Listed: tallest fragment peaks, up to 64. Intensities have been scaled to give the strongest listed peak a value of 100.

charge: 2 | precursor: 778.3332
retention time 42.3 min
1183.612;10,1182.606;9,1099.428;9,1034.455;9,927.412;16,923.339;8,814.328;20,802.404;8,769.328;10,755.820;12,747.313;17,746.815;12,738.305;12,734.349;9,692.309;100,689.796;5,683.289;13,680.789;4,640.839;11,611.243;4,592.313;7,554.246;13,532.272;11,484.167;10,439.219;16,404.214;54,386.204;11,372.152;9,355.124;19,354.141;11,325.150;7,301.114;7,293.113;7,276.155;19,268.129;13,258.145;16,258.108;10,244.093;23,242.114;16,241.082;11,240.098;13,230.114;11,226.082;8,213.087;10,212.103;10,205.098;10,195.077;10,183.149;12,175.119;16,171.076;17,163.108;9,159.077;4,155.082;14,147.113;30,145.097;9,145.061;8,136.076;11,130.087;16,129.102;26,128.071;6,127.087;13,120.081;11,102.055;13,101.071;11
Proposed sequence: QENEQLMEDYEK - confident, 99%
Elemental formula: C64H98N16O27S
Calculated mass: 1554.6508 Da
Error: +0.7 ppm
Matched intensity: 38%
Cleavages seen: 9 of 11
Protein match: Alpha-actinin-1 (ACTN1, P12814)
Location: 270-281
Fragment assignments:
147.113: y1
276.155: y2
439.219: y3
554.246: y4
683.289: y5
814.328: y6
927.412: y7
258.108: b2
372.152: b3
129.102: y1-H2O
130.087: y1-NH3
258.145: y2-H2O
240.098: b2-H2O
241.082: b2-NH3
354.141: b3-H2O
355.124: b3-NH3
484.167: b4-NH3
611.243: b5-H2O
1099.428: b9-H2O
101.071: a1
230.114: a2
769.328: precursor-H2O++
102.055: imm(E)
136.076: imm(Y)

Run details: This one is from Homo sapiens. The sample: material: brain microvessels; extract: tryptic peptides (FASP). Protease used: trypsin. The measurements used Q Exactive HF as the mass spectrometer and HCD for fragmentation.